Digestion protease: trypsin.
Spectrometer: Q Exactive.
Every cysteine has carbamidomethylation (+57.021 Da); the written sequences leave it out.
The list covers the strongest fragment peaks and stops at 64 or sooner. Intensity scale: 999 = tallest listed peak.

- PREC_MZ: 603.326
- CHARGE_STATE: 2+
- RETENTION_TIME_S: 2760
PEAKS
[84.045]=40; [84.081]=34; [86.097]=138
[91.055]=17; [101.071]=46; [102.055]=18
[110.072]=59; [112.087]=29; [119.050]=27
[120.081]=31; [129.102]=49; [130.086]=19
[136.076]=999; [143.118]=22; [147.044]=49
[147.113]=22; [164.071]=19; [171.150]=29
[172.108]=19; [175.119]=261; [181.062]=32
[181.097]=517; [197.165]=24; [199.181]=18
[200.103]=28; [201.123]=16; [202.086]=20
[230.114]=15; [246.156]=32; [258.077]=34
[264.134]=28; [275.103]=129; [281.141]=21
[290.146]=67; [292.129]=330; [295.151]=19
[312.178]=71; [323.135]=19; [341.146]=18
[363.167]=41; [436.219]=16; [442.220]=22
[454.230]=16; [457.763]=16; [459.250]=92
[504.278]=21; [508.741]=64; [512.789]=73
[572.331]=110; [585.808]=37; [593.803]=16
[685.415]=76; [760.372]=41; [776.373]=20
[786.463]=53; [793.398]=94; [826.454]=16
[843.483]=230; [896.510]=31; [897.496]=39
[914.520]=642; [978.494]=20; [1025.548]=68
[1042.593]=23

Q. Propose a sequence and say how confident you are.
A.
* YQAGTLLFHR 0.99

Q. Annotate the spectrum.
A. 175.119 [y(1)], 312.178 [y(2)], 459.250 [y(3)], 572.331 [y(4)], 685.415 [y(5)], 786.463 [y(6)], 843.483 [y(7)], 914.520 [y(8)], 457.763 [y(8)++], 292.129 [b(2)], 363.167 [b(3)], 295.151 [y(2)-NH3], 442.220 [y(3)-NH3], 826.454 [y(7)-NH3], 896.510 [y(8)-H2O], 897.496 [y(8)-NH3], 1025.548 [y(9)-NH3], 512.789 [y(9)-H2O++], 275.103 [b(2)-NH3], 264.134 [a(2)], 172.108 [int. QA-CO], 200.103 [int. QA], 230.114 [int. AGT], 84.045 [imm(Q-NH3)], 86.097 [imm(L/I)], 101.071 [imm(Q)], 110.072 [imm(H)], 112.087 [imm(R-NH3)], 120.081 [imm(F)], 136.076 [imm(Y)]

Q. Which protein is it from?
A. tRNA pseudouridine synthase D (truD, Q1D5D5), residues 268 to 277.

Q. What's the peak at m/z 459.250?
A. mz=459.250; ion=y(3); description=the last 3 residues (FHR), charge 1+

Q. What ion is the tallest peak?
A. The ion imm(Y) gives the peak at m/z 136.076; it corresponds to the immonium ion of tyrosine.